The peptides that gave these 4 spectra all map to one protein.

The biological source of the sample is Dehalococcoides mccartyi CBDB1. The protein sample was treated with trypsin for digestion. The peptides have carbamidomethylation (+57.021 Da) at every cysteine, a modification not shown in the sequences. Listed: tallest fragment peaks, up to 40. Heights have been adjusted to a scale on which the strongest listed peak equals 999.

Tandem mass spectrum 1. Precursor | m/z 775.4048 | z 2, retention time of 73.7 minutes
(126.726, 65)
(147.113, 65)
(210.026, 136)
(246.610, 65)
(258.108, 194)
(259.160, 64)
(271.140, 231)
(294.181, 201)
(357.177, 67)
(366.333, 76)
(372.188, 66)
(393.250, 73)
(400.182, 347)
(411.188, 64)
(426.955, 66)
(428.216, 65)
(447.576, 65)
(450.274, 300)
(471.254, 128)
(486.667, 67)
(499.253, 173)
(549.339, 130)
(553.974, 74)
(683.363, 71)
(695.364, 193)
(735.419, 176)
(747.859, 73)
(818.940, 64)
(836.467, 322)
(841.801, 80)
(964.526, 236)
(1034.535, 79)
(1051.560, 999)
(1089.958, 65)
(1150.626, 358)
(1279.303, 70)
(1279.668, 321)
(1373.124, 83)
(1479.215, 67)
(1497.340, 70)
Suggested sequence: AAQEVSQTWVGVFK
Confidence: 0.99
Interpreted peaks:
147.113,y1
258.108,int. QE
271.140,b3
294.181,y2
357.177,int. QEV
372.188,a4
393.250,y3
400.182,b4
428.216,int. AQEV
450.274,y4
471.254,a5
499.253,b5
549.339,y5
695.364,y12-H2O++
735.419,y6
836.467,y7
964.526,y8
1034.535,y9-NH3
1051.560,y9
1150.626,y10
1279.668,y11

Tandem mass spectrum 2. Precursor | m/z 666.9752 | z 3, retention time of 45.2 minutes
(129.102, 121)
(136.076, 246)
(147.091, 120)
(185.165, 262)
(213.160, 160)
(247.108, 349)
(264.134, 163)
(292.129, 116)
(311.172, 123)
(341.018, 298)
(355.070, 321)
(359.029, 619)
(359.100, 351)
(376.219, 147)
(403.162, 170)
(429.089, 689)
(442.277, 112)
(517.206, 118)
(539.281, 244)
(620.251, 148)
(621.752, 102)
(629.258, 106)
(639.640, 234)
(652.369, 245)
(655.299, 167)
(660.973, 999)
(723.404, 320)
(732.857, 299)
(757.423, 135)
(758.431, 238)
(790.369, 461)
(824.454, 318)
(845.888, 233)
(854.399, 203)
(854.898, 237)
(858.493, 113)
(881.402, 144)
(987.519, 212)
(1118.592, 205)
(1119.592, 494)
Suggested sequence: QYQDSM[+15.9949]DKYTALYTQK
Confidence: 0.99
Interpreted peaks:
129.102,y1-H2O
136.076,imm. Y
264.134,a2
292.129,b2
376.219,y3
403.162,b3-NH3
517.206,b4-H2O
539.281,y4
652.369,y5
660.973,p-H2O+++
723.404,y6
732.857,y12++
790.369,y13++
824.454,y7
845.888,y14-NH3++
854.399,y14++
854.898,y14++ 13C
987.519,y8

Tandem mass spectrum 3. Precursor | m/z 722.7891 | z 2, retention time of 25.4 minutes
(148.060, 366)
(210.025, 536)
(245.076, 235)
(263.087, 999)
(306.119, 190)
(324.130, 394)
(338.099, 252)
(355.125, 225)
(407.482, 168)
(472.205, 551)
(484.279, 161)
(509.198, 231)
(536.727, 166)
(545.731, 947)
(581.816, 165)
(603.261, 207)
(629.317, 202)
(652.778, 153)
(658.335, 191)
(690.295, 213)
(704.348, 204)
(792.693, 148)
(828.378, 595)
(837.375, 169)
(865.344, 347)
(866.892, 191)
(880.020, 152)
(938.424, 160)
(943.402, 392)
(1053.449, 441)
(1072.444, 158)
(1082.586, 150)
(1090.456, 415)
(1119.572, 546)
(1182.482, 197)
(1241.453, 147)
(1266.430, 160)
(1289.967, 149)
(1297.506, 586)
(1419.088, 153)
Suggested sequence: [-17.0265]-QNEPGAKETDEDE
Confidence: 0.99
Interpreted peaks:
148.060,y1
245.076,y2-H2O
263.087,y2
338.099,b3-NH3
355.125,b3
509.198,b5
536.727,y10-H2O++
545.731,y10++
837.375,b8
865.344,y7
938.424,b9
1053.449,b10
1072.444,y10-H2O
1090.456,y10
1182.482,b11
1297.506,b12

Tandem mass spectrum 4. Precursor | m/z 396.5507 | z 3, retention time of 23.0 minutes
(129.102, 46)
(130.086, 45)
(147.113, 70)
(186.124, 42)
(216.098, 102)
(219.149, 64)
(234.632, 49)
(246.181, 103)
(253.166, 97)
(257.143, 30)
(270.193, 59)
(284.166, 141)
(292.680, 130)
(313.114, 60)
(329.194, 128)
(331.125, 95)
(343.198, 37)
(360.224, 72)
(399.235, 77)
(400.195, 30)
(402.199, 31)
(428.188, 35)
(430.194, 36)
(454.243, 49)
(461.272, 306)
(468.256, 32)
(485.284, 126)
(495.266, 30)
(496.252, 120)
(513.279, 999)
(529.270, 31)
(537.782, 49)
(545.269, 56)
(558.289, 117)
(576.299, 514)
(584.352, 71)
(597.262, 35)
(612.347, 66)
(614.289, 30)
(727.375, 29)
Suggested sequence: IRENVDTNVK
Confidence: 0.99
Interpreted peaks:
129.102,y1-H2O
130.086,y1-NH3
147.113,y1
216.098,int. TN
246.181,y2
253.166,b2-NH3
257.143,b4++
270.193,b2
313.114,int. DTN-H2O
331.125,int. DTN
343.198,y3-NH3
360.224,y3
399.235,b3
400.195,int. REN
430.194,int. NVDT
461.272,y4
485.284,a4
495.266,b4-H2O
496.252,b4-NH3
513.279,b4
529.270,y9-NH3++
537.782,y9++
558.289,y5-H2O
576.299,y5
584.352,a5
612.347,b5
727.375,b6

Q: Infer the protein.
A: Conserved domain protein (cbdbA1024, A0A916KMN4).

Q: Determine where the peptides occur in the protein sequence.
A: QYQDSMDKYTALYTQK (58-73), IRENVDTNVK (192-201), AAQEVSQTWVGVFK (299-312), QNEPGAKETDEDE (429-441).

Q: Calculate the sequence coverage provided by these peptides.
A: Residues covered: 53; residues in the protein: 441; coverage: 12%.